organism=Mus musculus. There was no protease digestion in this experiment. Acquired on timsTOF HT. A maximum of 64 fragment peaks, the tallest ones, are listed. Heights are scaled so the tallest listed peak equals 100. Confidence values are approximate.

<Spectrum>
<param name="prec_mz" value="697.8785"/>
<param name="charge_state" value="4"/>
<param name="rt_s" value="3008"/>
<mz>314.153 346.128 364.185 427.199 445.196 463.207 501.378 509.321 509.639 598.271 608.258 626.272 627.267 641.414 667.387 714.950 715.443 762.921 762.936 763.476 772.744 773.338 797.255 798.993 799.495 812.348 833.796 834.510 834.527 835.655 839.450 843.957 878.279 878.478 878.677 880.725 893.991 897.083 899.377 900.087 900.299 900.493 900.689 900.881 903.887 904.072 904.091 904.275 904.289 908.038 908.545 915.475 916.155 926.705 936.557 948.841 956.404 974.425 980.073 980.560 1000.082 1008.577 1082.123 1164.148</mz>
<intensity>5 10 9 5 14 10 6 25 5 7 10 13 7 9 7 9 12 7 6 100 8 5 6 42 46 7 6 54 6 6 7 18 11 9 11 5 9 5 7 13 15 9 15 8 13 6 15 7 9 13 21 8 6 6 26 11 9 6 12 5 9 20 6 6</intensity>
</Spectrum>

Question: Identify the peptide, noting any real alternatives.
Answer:
1. MMTVYFGSGFAAPFFIVRHQLLKK (confident)

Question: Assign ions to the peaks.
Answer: 346.13 b3-H2O | 364.19 TVY internal | 445.20 b4-H2O | 463.21 b4 | 501.38 y4 | 509.32 y12+++ | 598.27 a5 | 608.26 b5-H2O | 626.27 b5 | 641.41 y10++ | 714.95 y11++ | 763.48 y12++ | 773.34 b6 | 798.99 y13++ | 799.50 y13++ isotope | 812.35 b7-H2O | 834.51 y14++ | 899.38 b8-H2O | 908.04 y15++ | 908.55 y15++ isotope | 936.56 y16++ | 956.40 b9-H2O | 974.43 b9 | 980.07 y17++ | 1000.08 y18-NH3++ | 1008.58 y18++ | 1082.12 y19++